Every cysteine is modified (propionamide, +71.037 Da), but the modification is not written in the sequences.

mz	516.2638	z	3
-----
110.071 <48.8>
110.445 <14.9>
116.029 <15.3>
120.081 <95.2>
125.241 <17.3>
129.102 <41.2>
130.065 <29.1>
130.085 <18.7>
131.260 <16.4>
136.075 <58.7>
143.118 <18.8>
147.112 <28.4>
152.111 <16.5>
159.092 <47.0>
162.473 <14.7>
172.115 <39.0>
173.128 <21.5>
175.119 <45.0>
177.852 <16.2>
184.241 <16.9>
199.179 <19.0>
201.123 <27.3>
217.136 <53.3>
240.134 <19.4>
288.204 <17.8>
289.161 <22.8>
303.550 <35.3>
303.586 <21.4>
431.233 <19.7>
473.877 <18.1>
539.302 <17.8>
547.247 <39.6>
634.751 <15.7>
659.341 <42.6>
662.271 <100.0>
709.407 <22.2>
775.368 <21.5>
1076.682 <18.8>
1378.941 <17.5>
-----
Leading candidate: LM(ox)GILDILDEENR
Match confidence: secure, 99%
Other possibilities: n/a
Formula: C65H111N17O24S | Calculated monoisotopic mass: 1545.7709 Da | Error: -0.8 ppm | Explained intensity: 23% | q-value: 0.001 | Protein match: Unconventional myosin-VI (MYO6, E1BPK6) | Species: Bos taurus
Annotation:
-----
110.071 <48.8> (?)
110.445 <14.9> (?)
116.029 <15.3> (?)
120.081 <95.2> (?)
125.241 <17.3> (?)
129.102 <41.2> (?)
130.065 <29.1> (?)
130.085 <18.7> (?)
131.260 <16.4> (?)
136.075 <58.7> (?)
143.118 <18.8> (?)
147.112 <28.4> (?)
152.111 <16.5> (?)
159.092 <47.0> (?)
162.473 <14.7> (?)
172.115 <39.0> (?)
173.128 <21.5> (?)
175.119 <45.0> (y(1))
177.852 <16.2> (?)
184.241 <16.9> (?)
199.179 <19.0> (?)
201.123 <27.3> (?)
217.136 <53.3> (?)
240.134 <19.4> (?)
288.204 <17.8> (?)
289.161 <22.8> (y(2))
303.550 <35.3> (?)
303.586 <21.4> (?)
431.233 <19.7> (b(4))
473.877 <18.1> (?)
539.302 <17.8> (?)
547.247 <39.6> (y(4))
634.751 <15.7> (?)
659.341 <42.6> (b(6))
662.271 <100.0> (y(5))
709.407 <22.2> (?)
775.368 <21.5> (?)
1076.682 <18.8> (?)
1378.941 <17.5> (?)
-----

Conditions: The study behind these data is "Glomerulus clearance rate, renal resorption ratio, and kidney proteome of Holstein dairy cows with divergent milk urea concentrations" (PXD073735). Organism(s): Bos taurus. Protein cleavage by trypsin. For these measurements the instrument was Q Exactive HF.